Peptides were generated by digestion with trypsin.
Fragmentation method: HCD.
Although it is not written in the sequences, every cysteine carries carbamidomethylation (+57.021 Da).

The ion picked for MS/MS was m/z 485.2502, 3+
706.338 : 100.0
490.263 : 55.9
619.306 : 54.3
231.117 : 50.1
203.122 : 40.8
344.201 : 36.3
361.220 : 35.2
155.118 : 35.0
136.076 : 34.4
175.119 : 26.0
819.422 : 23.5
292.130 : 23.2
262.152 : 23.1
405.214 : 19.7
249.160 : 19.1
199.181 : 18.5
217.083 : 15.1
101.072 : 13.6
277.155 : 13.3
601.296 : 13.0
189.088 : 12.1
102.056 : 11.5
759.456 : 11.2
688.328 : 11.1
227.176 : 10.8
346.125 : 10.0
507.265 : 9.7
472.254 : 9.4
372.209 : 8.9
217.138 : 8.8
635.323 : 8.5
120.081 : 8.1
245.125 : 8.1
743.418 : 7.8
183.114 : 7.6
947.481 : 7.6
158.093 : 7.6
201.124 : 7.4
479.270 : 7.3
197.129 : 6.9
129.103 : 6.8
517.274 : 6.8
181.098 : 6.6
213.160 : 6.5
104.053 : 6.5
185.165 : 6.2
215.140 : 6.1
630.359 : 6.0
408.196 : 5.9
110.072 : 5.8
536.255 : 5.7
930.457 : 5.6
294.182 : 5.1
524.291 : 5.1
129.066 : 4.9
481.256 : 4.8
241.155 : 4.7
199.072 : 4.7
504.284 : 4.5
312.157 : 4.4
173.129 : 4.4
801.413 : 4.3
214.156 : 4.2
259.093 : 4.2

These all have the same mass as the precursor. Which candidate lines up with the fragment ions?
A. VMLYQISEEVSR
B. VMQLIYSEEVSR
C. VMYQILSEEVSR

Candidate A.

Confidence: 99%
Fragment ions:
* 706.338 = y6
* 490.263 = y4
* 619.306 = y5
* 231.117 = b2
* 203.122 = a2
* 344.201 = b3
* 361.220 = y3
* 136.076 = imm Y
* 175.119 = y1
* 819.422 = y7
* 292.130 = int YQ
* 262.152 = y2
* 405.214 = int LYQ
* 249.160 = int LY-CO
* 217.083 = int SE
* 101.072 = imm Q
* 277.155 = int LY
* 601.296 = y5-H2O
* 189.088 = int SE-CO
* 102.056 = imm E
* 688.328 = y6-H2O
* 346.125 = int SEE
* 507.265 = b4
* 472.254 = y4-H2O
* 635.323 = b5
* 245.125 = y2-NH3
* 183.114 = int IS-H2O
* 947.481 = y8
* 158.093 = y1-NH3
* 201.124 = int IS
* 479.270 = a4
* 104.053 = imm M
* 408.196 = int MLY
* 536.255 = int MLYQ
* 930.457 = y8-NH3
* 199.072 = int SE-H2O
* 173.129 = int IS-CO
* 801.413 = y7-H2O
* 259.093 = int EE